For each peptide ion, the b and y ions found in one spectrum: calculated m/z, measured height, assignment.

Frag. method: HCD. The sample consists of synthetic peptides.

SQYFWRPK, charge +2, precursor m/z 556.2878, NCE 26
    216.098:78 b2
    244.166:11 y2
    379.161:22 b3
    400.267:12 y3
    434.709:1 b6^2
    448.742:16 y6^2
    512.772:5 y7^2
    526.230:4 b4
    586.346:34 y4
    712.309:1 b5
    733.414:50 y5
    868.410:12 b6
    896.478:100 y6

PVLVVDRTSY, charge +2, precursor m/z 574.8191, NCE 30
    182.081:3 y1
    197.128:70 b2
    269.113:2 y2
    310.213:41 b3
    409.281:11 b4
    440.766:1 b8^2
    484.282:2 b9^2
    508.349:1 b5
    526.262:7 y4
    641.289:15 y5
    740.357:45 y6
    839.426:52 y7
    952.510:100 y8
    967.557:2 b9
    1051.578:14 y9

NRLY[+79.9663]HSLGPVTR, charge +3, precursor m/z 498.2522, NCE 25
    175.119:16 y1
    236.648:5 y4^2
    265.158:3 y5^2
    365.216:4 y7^2
    382.666:61 b5^2
    426.182:77 b6^2
    472.288:37 y4
    482.724:28 b7^2
    511.234:41 b8^2
    529.309:100 y5
    609.295:4 b10^2
    627.265:11 b4
    642.393:41 y6
    729.425:34 y7
    764.324:14 b5
    851.356:3 b6

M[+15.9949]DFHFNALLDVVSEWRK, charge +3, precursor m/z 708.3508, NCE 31
    147.113:5 y1
    263.070:5 b2
    303.214:5 y2
    353.188:10 y5^2
    402.722:19 y6^2
    404.658:10 b6^2
    410.138:5 b3
    440.176:29 b7^2
    452.256:15 y7^2
    489.293:23 y3
    496.718:15 b8^2
    509.769:8 y8^2
    547.197:5 b4
    553.260:8 b9^2
    566.311:9 y9^2
    610.774:29 b10^2
    618.336:16 y4
    622.854:1 y10^2
    660.308:2 b11^2
    694.265:4 b5
    705.368:100 y5
    715.394:5 y12^2
    788.928:9 y13^2
    804.436:77 y6
    808.308:11 b6
    857.457:8 y14^2
    879.345:61 b7
    903.505:24 y7
    988.970:1 b16^2
    992.429:46 b8
    1018.532:46 y8
    1105.514:6 b9
    1131.616:18 y9
    1220.541:31 b10
    1319.609:7 b11

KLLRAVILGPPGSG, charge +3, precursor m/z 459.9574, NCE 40
    163.071:100 y2
    220.093:7 y3
    242.186:3 b2
    291.708:4 b5^2
    317.146:34 y4
    341.242:41 b6^2
    397.784:42 b7^2
    414.198:11 y5
    454.326:11 b8^2
    482.837:87 b9^2
    511.371:8 b4
    531.363:16 b10^2
    579.890:2 b11^2
    582.409:9 b5
    608.400:3 b12^2
    681.477:38 b6
    794.561:36 b7
    907.645:13 b8
    964.667:73 b9
    1061.719:2 b10

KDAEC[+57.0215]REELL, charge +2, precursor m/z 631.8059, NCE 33
    132.102:17 y1
    244.129:30 b2
    245.186:18 y2
    315.166:10 b3
    380.674:2 b6^2
    444.209:6 b4
    445.195:10 b7^2
    509.717:85 b8^2
    566.259:67 b9^2
    604.240:2 b5
    659.372:9 y5
    760.341:3 b6
    819.403:42 y6
    889.383:6 b7
    948.445:24 y7
    1018.426:17 b8
    1019.483:81 y8
    1131.510:5 b9
    1134.510:100 y9

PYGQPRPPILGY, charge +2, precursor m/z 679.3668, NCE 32
    182.081:26 y1
    239.103:22 y2
    261.123:31 b2
    318.145:19 b3
    350.182:3 b6^2
    352.187:6 y3
    398.709:7 b7^2
    446.203:22 b4
    447.235:9 b8^2
    503.777:17 b9^2
    543.256:1 b5
    560.319:9 b10^2
    588.830:6 b11^2
    659.376:19 y6
    699.357:13 b6
    796.410:1 b7
    815.477:3 y7
    912.530:100 y8
    1006.547:28 b9
    1040.589:7 y9
    1097.610:88 y10
    1119.631:13 b10
    1176.652:9 b11
    1260.674:39 y11

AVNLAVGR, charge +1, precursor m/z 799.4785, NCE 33
    171.113:13 b2
    175.119:65 y1
    232.140:16 y2
    285.156:100 b3
    331.209:15 y3
    398.240:87 b4
    402.246:21 y4
    469.277:83 b5
    515.330:17 y5
    568.345:23 b6